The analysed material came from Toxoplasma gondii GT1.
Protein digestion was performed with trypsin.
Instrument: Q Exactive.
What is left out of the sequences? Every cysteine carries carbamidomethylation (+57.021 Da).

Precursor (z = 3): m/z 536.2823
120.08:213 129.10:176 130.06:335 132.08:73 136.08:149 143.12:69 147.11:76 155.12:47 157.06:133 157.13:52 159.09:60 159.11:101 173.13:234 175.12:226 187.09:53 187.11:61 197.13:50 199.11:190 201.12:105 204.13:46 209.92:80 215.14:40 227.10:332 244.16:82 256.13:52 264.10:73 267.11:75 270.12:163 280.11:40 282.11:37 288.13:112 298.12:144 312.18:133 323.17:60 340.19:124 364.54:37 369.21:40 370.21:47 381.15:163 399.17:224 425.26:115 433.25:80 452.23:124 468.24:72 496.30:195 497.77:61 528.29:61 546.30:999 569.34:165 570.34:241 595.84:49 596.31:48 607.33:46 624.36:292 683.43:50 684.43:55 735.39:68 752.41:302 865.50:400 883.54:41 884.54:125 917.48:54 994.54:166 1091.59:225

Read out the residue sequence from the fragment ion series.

Taking the precursor at m/z 536.2823 with its charge of 3+, we get a neutral mass of 1605.825 Da.

Beginning at water plus a proton (19.018), read the y ions from the C-terminus:
y1 175.12: +156.10 = R
y2 312.18: +137.06 = H
y3 425.26: +113.08 = L/I
y4 496.30: +71.04 = A
y5 624.36: +128.06 = Q
y6 752.41: +128.05 = Q
y7 865.50: +113.09 = L/I
y8 994.54: +129.04 = E
y9 1091.59: +97.05 = P
From the end of the y ladder to the whole peptide (MH+): 515.24 = an unresolved gap

These steps get as far as {515.24}PELQQALHR, leaving the gaps open. Mass does not tell L from I, so L stands for either.

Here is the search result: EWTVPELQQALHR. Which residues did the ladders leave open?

515.24: EWTV, 515.238 by calculation
Total: 1605.826 Da calculated, 1605.825 Da from the precursor.

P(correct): 99%
Fragment matches: 175.12 (y1); 312.18 (y2); 425.26 (y3); 496.30 (y4); 624.36 (y5); 752.41 (y6); 865.50 (y7); 433.25 (y7++); 994.54 (y8); 497.77 (y8++); 1091.59 (y9); 546.30 (y9++); 595.84 (y10++); 607.33 (y5-NH3); 735.39 (y6-NH3); 298.12 (b2-H2O); 399.17 (b3-H2O); 288.13 (a2); 173.13 (TV-CO internal); 197.13 (VP internal); 199.11 (PE-CO internal); 201.12 (TV internal); 227.10 (PE internal); 340.19 (PEL internal); 468.24 (PELQ internal); 159.09 (imm(W))